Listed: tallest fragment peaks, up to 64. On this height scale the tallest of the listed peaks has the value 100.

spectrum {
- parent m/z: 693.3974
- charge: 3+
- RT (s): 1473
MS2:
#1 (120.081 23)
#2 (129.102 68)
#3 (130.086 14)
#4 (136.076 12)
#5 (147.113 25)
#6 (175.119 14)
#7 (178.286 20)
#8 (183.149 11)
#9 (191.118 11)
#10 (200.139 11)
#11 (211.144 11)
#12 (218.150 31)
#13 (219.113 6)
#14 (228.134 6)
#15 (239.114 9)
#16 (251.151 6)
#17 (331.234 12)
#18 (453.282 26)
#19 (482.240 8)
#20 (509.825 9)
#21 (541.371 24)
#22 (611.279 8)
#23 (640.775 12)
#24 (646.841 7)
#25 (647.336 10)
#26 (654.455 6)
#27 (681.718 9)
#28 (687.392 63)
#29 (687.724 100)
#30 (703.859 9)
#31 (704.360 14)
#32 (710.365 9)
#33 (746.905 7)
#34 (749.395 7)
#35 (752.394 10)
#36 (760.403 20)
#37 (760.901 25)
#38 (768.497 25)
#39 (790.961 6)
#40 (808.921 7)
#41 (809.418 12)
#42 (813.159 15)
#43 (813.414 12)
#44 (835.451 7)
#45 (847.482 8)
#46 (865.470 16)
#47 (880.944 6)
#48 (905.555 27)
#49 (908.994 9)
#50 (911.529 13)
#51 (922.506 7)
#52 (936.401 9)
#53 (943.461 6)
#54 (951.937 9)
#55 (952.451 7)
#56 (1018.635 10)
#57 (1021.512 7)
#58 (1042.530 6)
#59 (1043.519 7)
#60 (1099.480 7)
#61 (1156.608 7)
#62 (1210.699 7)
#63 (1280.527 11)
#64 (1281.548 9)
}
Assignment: QQKNEVSFVIHNLPIIAK
Chance of being right: 0.99
Other contenders: none
Calculated monoisotopic mass: 2077.1684 Da
Measured neutral mass: 2077.170 Da
Order taken from the database: N4-V9, P14-I15
Peak annotations: 120.081 (Imm-F) | 129.102 (y1-18) | 130.086 (y1-17) | 147.113 (y1) | 183.149 (internal LP-28) | 200.139 (y2-18) | 211.144 (internal LP) | 218.150 (y2) | 228.134 (internal NL) | 239.114 (b2-18) | 251.151 (internal IH) | 331.234 (y3) | 453.282 (y8^2) | 482.240 (b4-17) | 509.825 (y9^2) | 541.371 (y5) | 611.279 (b5-17) | 646.841 (b11-18^2) | 647.336 (b11-17^2) | 654.455 (y6) | 687.392 (p-18^3) | 687.724 (p-17^3) | 703.859 (b12-18^2) | 704.360 (b12-17^2) | 760.403 (b13-18^2) | 760.901 (b13-17^2) | 768.497 (y7) | 809.418 (b14-17^2) | 847.482 (y15^2) | 865.470 (b15-18^2) | 905.555 (y8) | 911.529 (y16^2) | 922.506 (b16-17^2) | 943.461 (b8-18) | 1018.635 (y9) | 1042.530 (b9-18) | 1043.519 (b9-17) | 1156.608 (b10-17)

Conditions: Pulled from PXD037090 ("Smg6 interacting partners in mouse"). Species: Mus musculus. The proteins had been digested by trypsin. Data were collected with HCD fragmentation on LTQ Orbitrap Elite.